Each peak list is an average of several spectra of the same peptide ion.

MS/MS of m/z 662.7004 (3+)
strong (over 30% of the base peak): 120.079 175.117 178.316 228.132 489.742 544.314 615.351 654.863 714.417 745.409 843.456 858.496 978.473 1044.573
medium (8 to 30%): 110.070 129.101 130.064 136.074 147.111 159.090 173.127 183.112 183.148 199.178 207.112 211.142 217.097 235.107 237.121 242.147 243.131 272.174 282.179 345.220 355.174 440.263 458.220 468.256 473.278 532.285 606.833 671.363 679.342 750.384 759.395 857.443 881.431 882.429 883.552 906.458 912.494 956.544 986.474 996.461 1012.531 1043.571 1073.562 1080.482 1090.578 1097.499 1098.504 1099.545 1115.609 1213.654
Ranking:
1. GAIDTLTTGLSLEVAAQGIR [0.99]
Elemental formula: C85H148N24O30
Taxon: Escherichia coli
Matched peaks:
m/z 615.351: y6
m/z 544.314: y5
m/z 714.417: y7
m/z 843.456: y8
m/z 175.117: y1
m/z 345.220: y3
m/z 1043.571: y10
m/z 473.278: y4
m/z 956.544: y9
m/z 458.220: b5
m/z 242.147: b3

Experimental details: The material is from Escherichia coli. Fragmentation method: HCD.